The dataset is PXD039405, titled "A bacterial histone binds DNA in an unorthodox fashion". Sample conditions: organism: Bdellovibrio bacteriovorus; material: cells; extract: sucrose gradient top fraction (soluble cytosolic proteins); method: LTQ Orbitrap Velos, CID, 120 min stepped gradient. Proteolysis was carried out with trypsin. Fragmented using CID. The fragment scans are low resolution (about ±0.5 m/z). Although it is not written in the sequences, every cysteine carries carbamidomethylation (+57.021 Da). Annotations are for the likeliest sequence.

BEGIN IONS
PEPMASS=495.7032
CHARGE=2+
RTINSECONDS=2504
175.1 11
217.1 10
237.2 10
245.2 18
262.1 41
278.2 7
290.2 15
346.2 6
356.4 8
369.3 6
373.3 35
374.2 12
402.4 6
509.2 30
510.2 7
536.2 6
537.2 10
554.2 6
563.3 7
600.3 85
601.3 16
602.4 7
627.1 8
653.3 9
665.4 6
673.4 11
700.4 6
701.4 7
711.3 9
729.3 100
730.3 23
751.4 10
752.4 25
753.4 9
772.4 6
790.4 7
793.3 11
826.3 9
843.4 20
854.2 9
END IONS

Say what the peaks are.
[(175.1, "y1 +R"), (290.2, "y2 +D"), (600.3, "y4 +YM(ox)"), (729.3, "y5 +E"), (843.4, "y6 +N"), (262.1, "b2 +FN"), (554.2, "b4 +EY"), (701.4, "b5 +M(ox)"), (711.3, "y5-H2O"), (826.3, "y6-NH3"), (245.2, "b2-NH3"), (373.3, "b3-H2O"), (536.2, "b4-H2O"), (537.2, "b4-NH3"), (601.3, "y4 iso1"), (730.3, "y5 iso1")]

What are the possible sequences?
FNEYM(ox)DR
Assignment confidence: 0.99

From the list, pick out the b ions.
b2, b4 and b5.

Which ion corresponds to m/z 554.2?
Ion: b4. m/z: 554.2. Corresponds to the first 4 residues (FNEY), charge 1+.

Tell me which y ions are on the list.
y1, y2, y4, y5 and y6.